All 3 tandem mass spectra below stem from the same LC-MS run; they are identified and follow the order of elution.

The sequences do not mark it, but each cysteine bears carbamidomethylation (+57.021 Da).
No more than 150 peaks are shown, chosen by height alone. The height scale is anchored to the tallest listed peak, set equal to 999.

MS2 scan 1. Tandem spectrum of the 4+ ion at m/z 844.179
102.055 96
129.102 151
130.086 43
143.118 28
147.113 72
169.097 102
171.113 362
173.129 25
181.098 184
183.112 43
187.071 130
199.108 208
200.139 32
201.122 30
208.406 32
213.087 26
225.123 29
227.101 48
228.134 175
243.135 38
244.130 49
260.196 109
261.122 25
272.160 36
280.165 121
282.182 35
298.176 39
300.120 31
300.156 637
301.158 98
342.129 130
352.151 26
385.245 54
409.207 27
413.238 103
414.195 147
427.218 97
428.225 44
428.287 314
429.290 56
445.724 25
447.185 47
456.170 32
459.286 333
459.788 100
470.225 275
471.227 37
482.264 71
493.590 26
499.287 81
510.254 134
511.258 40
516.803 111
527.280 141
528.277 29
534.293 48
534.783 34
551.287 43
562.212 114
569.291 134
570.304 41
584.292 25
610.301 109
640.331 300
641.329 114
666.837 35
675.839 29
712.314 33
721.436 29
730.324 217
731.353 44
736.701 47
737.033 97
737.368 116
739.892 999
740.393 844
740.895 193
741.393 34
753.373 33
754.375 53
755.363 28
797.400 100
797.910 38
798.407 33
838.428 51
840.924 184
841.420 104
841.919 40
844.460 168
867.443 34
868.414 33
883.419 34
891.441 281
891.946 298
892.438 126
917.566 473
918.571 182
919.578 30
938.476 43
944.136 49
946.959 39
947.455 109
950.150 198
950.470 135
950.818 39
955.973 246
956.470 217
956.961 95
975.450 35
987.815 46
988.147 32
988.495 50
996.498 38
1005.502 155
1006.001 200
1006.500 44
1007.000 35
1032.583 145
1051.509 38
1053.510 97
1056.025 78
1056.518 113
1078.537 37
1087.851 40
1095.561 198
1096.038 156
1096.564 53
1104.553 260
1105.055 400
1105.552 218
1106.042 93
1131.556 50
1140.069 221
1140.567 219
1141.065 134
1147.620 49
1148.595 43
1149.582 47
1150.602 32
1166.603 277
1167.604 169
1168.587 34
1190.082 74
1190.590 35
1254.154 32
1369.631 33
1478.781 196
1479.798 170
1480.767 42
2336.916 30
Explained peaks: y1 147.11 | y2 260.20 | y4 428.29 | y6 721.44 | y8 917.57 | y8^2+ 459.29 | y9 1032.58 | y9^2+ 516.80 | y10 1147.62 | y13 1478.78 | y13^2+ 739.89 | y13^3+ 493.59 | y14^2+ 797.40 | y15^2+ 840.92 | y16^2+ 891.44 | y17^2+ 955.97 | y18^2+ 1005.50 | y19^2+ 1056.03 | y20^2+ 1104.55 | y20^3+ 736.70 | y21^2+ 1140.07 | y27^3+ 987.82 | b2 171.11 | b3 300.16 | b4 413.24 | b5 527.28 | b7 753.37 | b8 868.41 | b9 996.50 | b10 1095.56 | b11 1166.60 | b20^2+ 1078.54 | y1-H2O 129.10 | y1-NH3 130.09 | y17-H2O^2+ 946.96 | y17-NH3^2+ 947.46 | y20-NH3^2+ 1096.04 | y21-NH3^2+ 1131.56 | b5-NH3 510.25 | b11-H2O 1148.60 | b11-NH3 1149.58 | b16-H2O^2+ 838.43 | b19-NH3^2+ 988.50 | b21-H2O^2+ 1105.06 | a2 143.12 | a3 272.16 | a4 385.25 | a5 499.29 | int(AP) 169.10 | int(TV-CO) 173.13 | int(PT-H2O) 181.10 | int(TV-H2O) 183.11 | int(GE) 187.07 | int(PT) 199.11 | int(LN-CO) 200.14 | int(TV) 201.12 | int(DP) 213.09 | int(EL-H2O) 225.12 | int(PE) 227.10 | int(LN) 228.13 | int(EL) 243.14 | int(DK) 244.13 | int(PY) 261.12 | int(PTV-H2O) 280.17 | int(PAL) 282.18 | int(PTV) 298.18 | int(SDP) 300.12 | int(PED) 342.13 | int(GELN) 414.20 | int(PTVE) 427.22 | int(DPYA) 447.19 | int(NPED) 456.17 | int(PEDK) 470.23 | int(PYADD) 562.21 | int(PEDKV) 569.29 | int(PEDKVA) 640.33 | immonium E 102.06 | b3 isotope 301.16 | int(PTVE) isotope 428.23 | y4 isotope 429.29 | y8^2+ isotope 459.79 | int(PEDK) isotope 471.23 | b5-NH3 isotope 511.26 | int(PEDKVA) isotope 641.33 | y20^3+ isotope 737.03 | y20^3+ 2nd isotope 737.37 | y13^2+ isotope 740.39 | y13^2+ 2nd isotope 740.90 | y13^2+ 3rd isotope 741.39 | y15^2+ isotope 841.42 | y15^2+ 2nd isotope 841.92 | y16^2+ isotope 891.95 | y8 isotope 918.57 | y8 2nd isotope 919.58 | y17^2+ isotope 956.47 | y27^3+ isotope 988.15 | y18^2+ isotope 1006.00 | y18^2+ 2nd isotope 1006.50 | y18^2+ 3rd isotope 1007.00 | y19^2+ isotope 1056.52 | b10 isotope 1096.56 | b21-H2O^2+ isotope 1105.55 | y21^2+ isotope 1140.57 | y21^2+ 2nd isotope 1141.07 | b11 isotope 1167.60
Possible sequences: {"IGELNPEDKVAPTVETSDPYADDPVRHPALK": "secure, 99%"}
Molecular formula: C148H233N39O51; Calculated mass: 3372.6838 Da; Protein's organism: Homo sapiens; Order taken from the database: I1-G2, P6-E7, P19-Y20, P24-V25, R26-H27, P28-A29

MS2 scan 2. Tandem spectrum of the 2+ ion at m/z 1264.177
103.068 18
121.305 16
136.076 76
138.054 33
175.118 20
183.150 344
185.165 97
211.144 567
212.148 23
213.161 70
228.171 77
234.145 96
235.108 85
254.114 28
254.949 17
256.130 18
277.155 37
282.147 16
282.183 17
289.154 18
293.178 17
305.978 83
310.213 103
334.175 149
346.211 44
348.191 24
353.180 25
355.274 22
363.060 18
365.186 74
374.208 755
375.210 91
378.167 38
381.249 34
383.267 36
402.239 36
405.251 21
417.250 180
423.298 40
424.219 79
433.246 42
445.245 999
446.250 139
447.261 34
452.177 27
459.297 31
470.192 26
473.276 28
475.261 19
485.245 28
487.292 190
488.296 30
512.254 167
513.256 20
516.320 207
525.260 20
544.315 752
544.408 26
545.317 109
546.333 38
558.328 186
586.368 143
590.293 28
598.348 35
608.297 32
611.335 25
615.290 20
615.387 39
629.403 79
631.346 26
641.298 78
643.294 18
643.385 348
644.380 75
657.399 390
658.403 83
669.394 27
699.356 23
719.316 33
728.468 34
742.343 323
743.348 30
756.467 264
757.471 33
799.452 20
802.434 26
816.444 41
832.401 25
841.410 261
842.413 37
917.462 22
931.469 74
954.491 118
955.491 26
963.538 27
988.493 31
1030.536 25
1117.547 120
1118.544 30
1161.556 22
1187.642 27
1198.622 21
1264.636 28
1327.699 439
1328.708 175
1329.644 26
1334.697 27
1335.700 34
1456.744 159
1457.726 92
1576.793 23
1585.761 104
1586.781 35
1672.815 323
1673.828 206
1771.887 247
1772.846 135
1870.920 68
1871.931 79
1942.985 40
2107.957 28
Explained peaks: y2 234.15 | y3 365.19 | y4 512.25 | y5 641.30 | y6 742.34 | y7 841.41 | y8 954.49 | y9 1117.55 | y11 1327.70 | y12 1456.74 | y14 1672.82 | y15 1771.89 | b2 213.16 | b3 310.21 | b4 423.30 | b5 586.37 | b6 657.40 | b7 756.47 | y21-H2O^2+ 1198.62 | a2 185.17 | a6 629.40 | a7 728.47 | int(YAV) 334.18 | int(LYA) 348.19 | int(PLY) 374.21 | int(TEF) 378.17 | int(YAVV) 433.25 | int(PLYA) 445.25 | int(LYAV) 447.26 | int(VPLY) 473.28 | int(PIYI) 487.29 | int(PLYAV) 544.32 | int(PLYAVV) 643.39 | immonium Y 136.08 | int(PLY) isotope 375.21 | int(PLYA) isotope 446.25 | int(PIYI) isotope 488.30 | y4 isotope 513.26 | int(PLYAV) isotope 545.32 | b6 isotope 658.40 | y6 isotope 743.35 | b7 isotope 757.47 | y7 isotope 842.41 | y8 isotope 955.49 | y9 isotope 1118.54 | y11 isotope 1328.71 | y14 isotope 1673.83
Possible sequences: {"LVPLYAVVSEEPIYIVTEFMSK": "secure, 99%"}
Molecular formula: C120H187N23O34S; Calculated mass: 2526.3332 Da; Protein's organism: Homo sapiens; Order taken from the database: L1-V2, S9-E10, P12-I13, S21-K22

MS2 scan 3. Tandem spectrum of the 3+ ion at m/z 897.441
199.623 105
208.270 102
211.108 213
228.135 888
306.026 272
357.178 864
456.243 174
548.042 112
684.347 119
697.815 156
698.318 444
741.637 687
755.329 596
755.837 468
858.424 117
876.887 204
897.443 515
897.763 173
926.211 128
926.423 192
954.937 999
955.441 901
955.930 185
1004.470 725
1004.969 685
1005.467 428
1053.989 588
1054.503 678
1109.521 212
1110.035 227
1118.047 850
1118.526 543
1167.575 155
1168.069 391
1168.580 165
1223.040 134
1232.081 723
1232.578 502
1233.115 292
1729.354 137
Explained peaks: y11^2+ 697.82 | y12^2+ 755.33 | y14^2+ 876.89 | y15^2+ 926.42 | y16^2+ 954.94 | y17^2+ 1004.47 | y18^2+ 1053.99 | y19^2+ 1118.05 | y20^2+ 1167.58 | y21^2+ 1232.08 | b2 228.14 | b3 357.18 | b4 456.24 | y19-NH3^2+ 1109.52 | b2-NH3 211.11 | y12^2+ isotope 755.84 | y16^2+ isotope 955.44 | y17^2+ isotope 1004.97 | y17^2+ 2nd isotope 1005.47 | y20^2+ isotope 1168.07 | y20^2+ 2nd isotope 1168.58 | y21^2+ isotope 1232.58
Possible sequences: {"VQEVQVVGVKDDRMGEEICACIR": "probable, 90%"}
Molecular formula: C110H188N34O38S3; Calculated mass: 2689.2986 Da; Protein's organism: Homo sapiens; Order taken from the database: V1-Q2, K10-D11, R13-R23

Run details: Sample: Homo sapiens. Recorded for this sample: run type: fraction series; material: kidney cortex biopsy, pooled; fraction: gel slice 12. The protease here was trypsin. Instrument = Q Exactive HF.